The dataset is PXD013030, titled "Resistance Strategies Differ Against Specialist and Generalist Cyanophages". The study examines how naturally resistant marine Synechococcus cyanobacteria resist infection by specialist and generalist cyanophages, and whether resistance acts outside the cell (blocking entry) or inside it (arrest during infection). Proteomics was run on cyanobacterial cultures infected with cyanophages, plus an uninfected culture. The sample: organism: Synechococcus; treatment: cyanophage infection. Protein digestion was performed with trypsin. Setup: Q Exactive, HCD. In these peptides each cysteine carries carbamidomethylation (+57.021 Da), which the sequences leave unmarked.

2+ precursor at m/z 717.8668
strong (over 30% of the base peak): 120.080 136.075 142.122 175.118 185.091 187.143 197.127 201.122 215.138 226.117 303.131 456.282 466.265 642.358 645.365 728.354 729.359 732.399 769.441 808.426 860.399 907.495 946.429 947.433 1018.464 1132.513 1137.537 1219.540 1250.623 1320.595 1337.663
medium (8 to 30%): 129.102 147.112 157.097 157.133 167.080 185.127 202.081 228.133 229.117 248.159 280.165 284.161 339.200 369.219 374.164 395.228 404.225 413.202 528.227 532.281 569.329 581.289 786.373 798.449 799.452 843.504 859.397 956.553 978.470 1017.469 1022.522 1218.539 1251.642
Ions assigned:
ion	m/z
immonium Y	136.075
a2	157.097
b2-H2O	167.080
y1	175.118
b2	185.091
b3-H2O	280.165
y4	404.225
b4	413.202
b5	528.227
y5	532.281
y6	645.365
y7	808.426
y8	907.495
y9	1022.522
y11	1250.623
y12	1337.663
Rank 1: PSLDDVYLQATGR
Estimated probability: 99%
Mods: none
Elemental formula: C62H99N17O22
Error: +2.8 ppm
Matched intensity: 24%
Bonds covered: 9 of 12